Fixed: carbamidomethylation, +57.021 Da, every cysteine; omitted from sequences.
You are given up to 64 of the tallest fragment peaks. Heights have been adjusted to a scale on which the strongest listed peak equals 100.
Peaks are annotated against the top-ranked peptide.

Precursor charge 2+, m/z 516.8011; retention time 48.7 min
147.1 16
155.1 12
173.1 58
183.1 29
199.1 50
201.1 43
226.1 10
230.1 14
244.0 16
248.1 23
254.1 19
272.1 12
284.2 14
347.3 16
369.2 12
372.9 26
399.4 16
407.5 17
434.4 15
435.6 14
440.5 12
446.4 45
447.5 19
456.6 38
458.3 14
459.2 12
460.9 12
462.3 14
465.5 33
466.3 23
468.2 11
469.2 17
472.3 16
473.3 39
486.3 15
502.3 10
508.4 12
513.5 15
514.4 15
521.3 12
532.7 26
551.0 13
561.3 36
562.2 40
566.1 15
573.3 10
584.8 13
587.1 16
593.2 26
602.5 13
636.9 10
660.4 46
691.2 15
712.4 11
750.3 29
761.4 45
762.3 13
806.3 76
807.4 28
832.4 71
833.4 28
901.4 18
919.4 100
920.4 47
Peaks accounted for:
* 147.1 = y(1)
* 173.1 = a(2)
* 183.1 = b(2)-H2O
* 201.1 = b(2)
* 230.1 = y(2)-H2O
* 244.0 = a(3)
* 248.1 = y(2)
* 254.1 = b(3)-H2O
* 272.1 = b(3)
* 347.3 = y(3)
* 462.3 = y(4)
* 472.3 = b(5)
* 561.3 = y(5)
* 660.4 = y(6)
* 761.4 = y(7)
* 762.3 = y(7) iso1
* 832.4 = y(8)
* 833.4 = y(8) iso1
* 919.4 = y(9)
* 920.4 = y(9) iso1
Best candidate: ISATVVDVTK (99%)
Modifications: none | Elemental formula: C45H81N11O16 | Precursor mass error: +1.3 ppm | Protein: Flavodoxin (HMPREF0389_00973, D6GQJ8) | Position in protein: 27-36 | Taxon: Filifactor alocis | Observed mass: 1031.588 Da

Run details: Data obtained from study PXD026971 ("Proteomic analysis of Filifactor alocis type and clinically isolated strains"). Sampled organism(s): Filifactor alocis. Conditions of this sample: material: cells; medium: fastidious anaerobe agar; time: 3 days; extract: tryptic digest (PreOmics iST). The enzyme used for digestion was trypsin. Instrument: Orbitrap Fusion; fragmentation: HCD. Fragment m/z values are accurate only to about 0.5.